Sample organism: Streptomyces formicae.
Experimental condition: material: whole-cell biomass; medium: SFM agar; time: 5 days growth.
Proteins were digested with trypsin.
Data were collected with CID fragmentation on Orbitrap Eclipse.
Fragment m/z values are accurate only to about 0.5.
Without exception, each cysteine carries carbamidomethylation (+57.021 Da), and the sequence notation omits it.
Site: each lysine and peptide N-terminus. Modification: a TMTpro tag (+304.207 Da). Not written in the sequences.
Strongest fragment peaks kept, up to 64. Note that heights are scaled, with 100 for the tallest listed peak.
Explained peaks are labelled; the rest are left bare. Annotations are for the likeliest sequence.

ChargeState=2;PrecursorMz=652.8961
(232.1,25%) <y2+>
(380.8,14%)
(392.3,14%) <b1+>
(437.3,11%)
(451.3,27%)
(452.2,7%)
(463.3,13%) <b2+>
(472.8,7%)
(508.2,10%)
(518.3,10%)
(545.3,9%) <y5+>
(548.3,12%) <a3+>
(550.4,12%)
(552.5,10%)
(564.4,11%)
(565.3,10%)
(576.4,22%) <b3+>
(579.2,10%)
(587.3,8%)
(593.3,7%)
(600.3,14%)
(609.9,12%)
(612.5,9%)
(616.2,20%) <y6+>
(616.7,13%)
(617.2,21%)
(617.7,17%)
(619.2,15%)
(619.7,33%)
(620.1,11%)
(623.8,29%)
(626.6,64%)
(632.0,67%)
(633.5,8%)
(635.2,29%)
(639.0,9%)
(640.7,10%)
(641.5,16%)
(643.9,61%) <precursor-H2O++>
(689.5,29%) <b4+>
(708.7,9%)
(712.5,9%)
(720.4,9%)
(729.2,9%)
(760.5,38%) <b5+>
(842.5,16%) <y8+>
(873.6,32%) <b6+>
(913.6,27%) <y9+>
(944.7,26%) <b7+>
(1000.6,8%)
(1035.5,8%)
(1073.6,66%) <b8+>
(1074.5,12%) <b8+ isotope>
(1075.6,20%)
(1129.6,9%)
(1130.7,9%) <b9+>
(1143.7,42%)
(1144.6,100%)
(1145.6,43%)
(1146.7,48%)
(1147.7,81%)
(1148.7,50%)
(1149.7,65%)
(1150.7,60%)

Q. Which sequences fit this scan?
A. SALLALAEGR
Match confidence: 99%

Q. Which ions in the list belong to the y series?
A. y2, y5, y6, y8 and y9.

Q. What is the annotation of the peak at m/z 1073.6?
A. m/z 1073.6 is labelled b8+, which refers to the first 8 residues (SALLALAE), charge 1+.

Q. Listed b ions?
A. b1, b2, b3, b4, b5, b6, b7, b8 and b9.